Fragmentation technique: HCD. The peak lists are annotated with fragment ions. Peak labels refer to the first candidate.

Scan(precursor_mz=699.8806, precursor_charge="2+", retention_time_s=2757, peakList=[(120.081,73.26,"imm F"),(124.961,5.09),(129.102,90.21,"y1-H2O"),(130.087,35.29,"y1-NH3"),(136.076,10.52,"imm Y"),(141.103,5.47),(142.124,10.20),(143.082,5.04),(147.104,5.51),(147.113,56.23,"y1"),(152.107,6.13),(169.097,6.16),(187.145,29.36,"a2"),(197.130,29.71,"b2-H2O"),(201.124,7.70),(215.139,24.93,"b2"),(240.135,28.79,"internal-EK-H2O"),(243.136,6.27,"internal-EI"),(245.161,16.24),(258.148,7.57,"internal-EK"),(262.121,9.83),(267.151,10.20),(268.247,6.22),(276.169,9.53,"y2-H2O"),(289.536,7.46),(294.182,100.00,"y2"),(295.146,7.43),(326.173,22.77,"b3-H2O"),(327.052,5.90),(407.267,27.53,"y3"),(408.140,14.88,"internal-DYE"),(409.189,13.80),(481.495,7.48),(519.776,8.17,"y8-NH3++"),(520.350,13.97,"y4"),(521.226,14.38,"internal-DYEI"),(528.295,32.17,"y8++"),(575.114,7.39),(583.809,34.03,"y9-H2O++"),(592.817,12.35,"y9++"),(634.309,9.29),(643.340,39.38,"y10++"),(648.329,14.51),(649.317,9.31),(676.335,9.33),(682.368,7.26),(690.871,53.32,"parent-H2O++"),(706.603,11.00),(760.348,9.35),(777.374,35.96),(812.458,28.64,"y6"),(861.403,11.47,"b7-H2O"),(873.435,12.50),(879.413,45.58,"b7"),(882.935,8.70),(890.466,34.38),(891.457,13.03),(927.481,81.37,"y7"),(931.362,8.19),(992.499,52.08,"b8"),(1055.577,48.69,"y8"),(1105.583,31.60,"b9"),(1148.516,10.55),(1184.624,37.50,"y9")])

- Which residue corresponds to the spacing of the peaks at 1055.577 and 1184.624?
  The residue matching the gap of 129.047 is glutamate (E), residue mass 129.043.

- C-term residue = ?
  Lysine (K).

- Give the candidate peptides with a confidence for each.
  LTEKDYEILFK
Posterior probability: 0.99
Could also be: none in contention

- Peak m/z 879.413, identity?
  The ion b7 accounts for m/z 879.413: the first 7 residues (LTEKDYE), charge 1+.

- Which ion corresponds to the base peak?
  m/z 294.182 corresponds to y2, i.e. the last 2 residues (FK), charge 1+.

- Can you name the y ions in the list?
  y1, y2, y3, y4, y6, y7, y8, y9 and y10.